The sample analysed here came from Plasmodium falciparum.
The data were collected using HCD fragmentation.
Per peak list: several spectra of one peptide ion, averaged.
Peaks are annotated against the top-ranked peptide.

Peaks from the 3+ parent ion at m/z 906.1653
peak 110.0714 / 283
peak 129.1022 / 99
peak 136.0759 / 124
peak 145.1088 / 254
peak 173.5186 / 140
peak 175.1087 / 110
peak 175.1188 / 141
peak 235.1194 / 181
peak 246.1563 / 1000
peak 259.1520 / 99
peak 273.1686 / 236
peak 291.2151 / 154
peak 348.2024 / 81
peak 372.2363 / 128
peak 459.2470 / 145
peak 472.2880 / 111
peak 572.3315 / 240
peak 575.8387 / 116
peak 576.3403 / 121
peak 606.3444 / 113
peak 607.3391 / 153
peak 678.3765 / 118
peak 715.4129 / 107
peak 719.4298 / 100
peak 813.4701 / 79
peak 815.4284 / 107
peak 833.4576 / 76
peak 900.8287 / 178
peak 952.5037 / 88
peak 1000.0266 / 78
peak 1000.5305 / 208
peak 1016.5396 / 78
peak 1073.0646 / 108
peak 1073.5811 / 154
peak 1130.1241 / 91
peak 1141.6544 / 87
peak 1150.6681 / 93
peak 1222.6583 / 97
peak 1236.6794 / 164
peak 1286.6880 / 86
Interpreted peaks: 175.1188 (y1+); 246.1563 (y2+); 715.4129 (y7+); 1150.6681 (y9+); 575.8387 (y9++); 833.4576 (y13++); 952.5037 (y15++); 1016.5396 (y16++); 1222.6583 (y19++); 273.1686 (b1+); 459.2470 (b2+); 572.3315 (b3+); 813.4701 (b5+); 110.0714 (H immonium); 136.0759 (Y immonium); 145.1088 (cleaved tag); 576.3403 (y9++ isotope)
Possible peptides:
1. [iTRAQ4plex]-QWLLQTHWTLDK[iTRAQ4plex]YGILADAR 0.99
Elemental formula: C121[13C]6H194N32[15N]2O32 | Theoretical neutral mass: 2715.4740 Da | Matched intensity: 54% | Stretches of unproven order: T6-H7, W8-D11, K12-Y13, G14-D18